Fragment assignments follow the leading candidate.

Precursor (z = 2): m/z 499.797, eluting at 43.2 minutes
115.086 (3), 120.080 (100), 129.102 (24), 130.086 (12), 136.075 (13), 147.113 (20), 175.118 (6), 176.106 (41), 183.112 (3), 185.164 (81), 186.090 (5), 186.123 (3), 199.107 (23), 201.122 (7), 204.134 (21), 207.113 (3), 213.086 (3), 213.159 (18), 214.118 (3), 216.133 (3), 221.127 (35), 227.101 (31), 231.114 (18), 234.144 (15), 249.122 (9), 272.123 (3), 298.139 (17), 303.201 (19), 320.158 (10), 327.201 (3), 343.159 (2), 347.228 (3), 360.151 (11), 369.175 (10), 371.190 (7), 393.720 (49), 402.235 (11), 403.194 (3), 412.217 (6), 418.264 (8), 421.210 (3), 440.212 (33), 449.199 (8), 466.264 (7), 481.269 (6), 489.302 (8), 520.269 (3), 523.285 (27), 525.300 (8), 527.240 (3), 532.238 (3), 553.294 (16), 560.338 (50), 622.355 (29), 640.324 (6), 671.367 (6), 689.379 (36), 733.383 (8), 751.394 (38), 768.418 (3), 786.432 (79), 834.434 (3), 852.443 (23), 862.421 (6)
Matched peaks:
y1 147.113
y2 234.144
y3 347.228
y4 418.264
y5 489.302
y6 560.338
y7 689.379
y8 786.432
y8 2+ 393.720
b2 213.159
y1-H2O 129.102
y1-NH3 130.086
y2-H2O 216.133
y7-H2O 671.367
y8-H2O 768.418
a2 185.164
internal AAA 214.118
internal EAA 272.123
internal PEA 298.139
internal AAAI 327.201
internal EAAA 343.159
internal PEAA 369.175
internal PEAAA 440.212
internal PEAAAI 553.294
ID: VIPEAAAISK
Conf.: very strong, 99%
Competing matches: none
Modified residues: none; Formula: C45H79N11O14; Matched intensity: 47%; Backbone bonds with an ion: 8 of 9; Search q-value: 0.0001; Protein: Phenylalanine--tRNA ligase beta subunit (pheT, Q9KSN6); Protein positions: 693-702; Observed mass: 997.579 Da

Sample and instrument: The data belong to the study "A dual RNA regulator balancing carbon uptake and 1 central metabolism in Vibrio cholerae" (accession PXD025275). The sample comes from Vibrio cholerae O1 biovar El Tor str. N16961. The sample: material: cell lysate immunoprecipitate; genotype: wild type with SPA-tagged vcdP over-expression plasmid; treatment: anti-FLAG pull-down; medium: LB; time: mid-log phase. Digestion was done with trypsin. The fragmentation method was HCD, and the measurements were made on Q Exactive Plus.